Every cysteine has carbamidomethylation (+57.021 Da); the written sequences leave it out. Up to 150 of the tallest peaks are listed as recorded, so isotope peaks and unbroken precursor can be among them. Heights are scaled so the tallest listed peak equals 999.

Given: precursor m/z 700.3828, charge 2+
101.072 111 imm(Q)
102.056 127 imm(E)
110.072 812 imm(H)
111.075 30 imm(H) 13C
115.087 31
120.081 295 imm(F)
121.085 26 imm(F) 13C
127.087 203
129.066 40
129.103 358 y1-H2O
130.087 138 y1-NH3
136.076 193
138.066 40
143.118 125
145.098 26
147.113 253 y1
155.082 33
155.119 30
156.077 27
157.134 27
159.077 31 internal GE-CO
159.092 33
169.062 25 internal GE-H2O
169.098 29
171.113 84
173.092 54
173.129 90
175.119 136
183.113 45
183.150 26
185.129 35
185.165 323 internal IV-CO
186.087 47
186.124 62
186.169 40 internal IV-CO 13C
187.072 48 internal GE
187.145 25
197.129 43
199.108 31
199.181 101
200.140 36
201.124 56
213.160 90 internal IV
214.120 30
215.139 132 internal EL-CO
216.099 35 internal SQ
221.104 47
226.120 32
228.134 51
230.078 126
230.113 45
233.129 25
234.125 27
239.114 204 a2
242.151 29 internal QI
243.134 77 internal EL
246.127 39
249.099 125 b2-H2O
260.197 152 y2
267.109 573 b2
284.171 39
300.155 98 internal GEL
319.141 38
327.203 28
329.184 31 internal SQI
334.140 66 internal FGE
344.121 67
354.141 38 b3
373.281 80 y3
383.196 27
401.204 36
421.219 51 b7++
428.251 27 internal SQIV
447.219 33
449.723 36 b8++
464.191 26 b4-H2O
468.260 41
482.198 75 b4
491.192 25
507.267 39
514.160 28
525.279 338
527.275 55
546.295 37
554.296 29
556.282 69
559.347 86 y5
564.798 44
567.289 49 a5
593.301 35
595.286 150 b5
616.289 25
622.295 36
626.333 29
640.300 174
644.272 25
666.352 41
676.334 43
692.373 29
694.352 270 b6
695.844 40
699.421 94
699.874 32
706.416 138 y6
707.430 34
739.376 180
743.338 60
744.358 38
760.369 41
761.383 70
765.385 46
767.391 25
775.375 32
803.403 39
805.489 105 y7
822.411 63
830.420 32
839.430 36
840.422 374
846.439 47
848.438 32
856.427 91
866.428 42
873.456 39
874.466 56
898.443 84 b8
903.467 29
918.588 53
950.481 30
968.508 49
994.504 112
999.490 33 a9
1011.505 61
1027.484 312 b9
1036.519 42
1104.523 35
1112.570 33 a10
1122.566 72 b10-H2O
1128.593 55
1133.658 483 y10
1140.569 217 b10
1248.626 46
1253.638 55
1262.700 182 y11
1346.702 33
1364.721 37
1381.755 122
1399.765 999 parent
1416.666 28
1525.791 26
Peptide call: HESQIVFGELLK (confident, 99%)
Modifications: none; Formula: C64H102N16O19; Error: +0.2 ppm; Intensity explained: 57%; Backbone bonds with an ion: 11 of 11; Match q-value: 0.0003; Protein's organism: Enterobacter cloacae; Observed mass: 1398.751 Da

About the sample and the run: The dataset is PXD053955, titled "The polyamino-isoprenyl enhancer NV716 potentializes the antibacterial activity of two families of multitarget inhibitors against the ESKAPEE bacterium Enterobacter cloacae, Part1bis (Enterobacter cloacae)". Sample origin: Enterobacter cloacae. Sample conditions: strain: ATCC 23355; material: cell lysate; extract: streptavidin enrichment of click-labelled proteins. The peptides come from proteins digested with trypsin. Spectrometer: Q Exactive Plus. Multiply charged fragments may be listed at their singly charged m/z, since the data were charge-deconvoluted.